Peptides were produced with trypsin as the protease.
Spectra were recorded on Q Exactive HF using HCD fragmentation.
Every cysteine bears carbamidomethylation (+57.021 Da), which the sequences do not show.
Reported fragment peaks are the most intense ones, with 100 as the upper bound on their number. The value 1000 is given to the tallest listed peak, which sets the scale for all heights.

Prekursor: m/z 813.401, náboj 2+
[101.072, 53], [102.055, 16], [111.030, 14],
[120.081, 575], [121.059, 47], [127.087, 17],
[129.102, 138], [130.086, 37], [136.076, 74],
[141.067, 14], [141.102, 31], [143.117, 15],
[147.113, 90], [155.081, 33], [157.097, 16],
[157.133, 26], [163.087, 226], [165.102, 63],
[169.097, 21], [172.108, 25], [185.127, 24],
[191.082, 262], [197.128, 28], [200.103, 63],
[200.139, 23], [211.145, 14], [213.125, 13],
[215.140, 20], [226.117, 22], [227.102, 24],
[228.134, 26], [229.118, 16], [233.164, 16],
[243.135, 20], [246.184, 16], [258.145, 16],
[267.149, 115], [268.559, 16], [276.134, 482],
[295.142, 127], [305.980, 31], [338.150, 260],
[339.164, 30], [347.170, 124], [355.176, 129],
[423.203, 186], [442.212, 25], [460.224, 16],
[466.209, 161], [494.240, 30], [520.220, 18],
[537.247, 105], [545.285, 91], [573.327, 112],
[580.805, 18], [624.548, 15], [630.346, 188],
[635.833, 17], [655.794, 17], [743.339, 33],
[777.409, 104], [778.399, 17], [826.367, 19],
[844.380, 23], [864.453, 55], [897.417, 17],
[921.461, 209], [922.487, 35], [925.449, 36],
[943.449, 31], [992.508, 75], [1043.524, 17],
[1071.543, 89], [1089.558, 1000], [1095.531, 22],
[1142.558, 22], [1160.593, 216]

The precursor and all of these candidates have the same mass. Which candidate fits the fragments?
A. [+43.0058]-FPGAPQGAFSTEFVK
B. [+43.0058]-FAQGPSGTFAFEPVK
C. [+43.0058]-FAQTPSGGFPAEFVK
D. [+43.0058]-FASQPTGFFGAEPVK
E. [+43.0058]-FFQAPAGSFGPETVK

E, sequence [+43.0058]-FFQAPAGSFGPETVK.

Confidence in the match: 85%
Fragment assignments: {"y11": 1089.56, "imm(F)": 120.08, "internal FQ": 276.13, "b1": 191.08, "b2": 338.15, "a1": 163.09, "y12": 1160.59, "y9": 921.46, "y6": 630.35, "b3": 466.21, "y1-H2O": 129.10, "internal FQA": 347.17, "y5": 573.33, "b4": 537.25, "y7": 777.41, "y11++": 545.29, "y1": 147.11, "y11-H2O": 1071.54, "y10": 992.51, "internal QA": 200.10, "y8": 864.45, "imm(Q)": 101.07, "y1-NH3": 130.09, "internal GP": 155.08, "internal AP-CO": 141.10, "internal QA-CO": 172.11, "internal PE": 227.10, "internal PAG": 226.12, "internal AP": 169.10, "y12++": 580.81, "b4-NH3": 520.22, "internal GP-CO": 127.09, "y13-H2O++": 635.83, "y2": 246.18, "imm(E)": 102.06}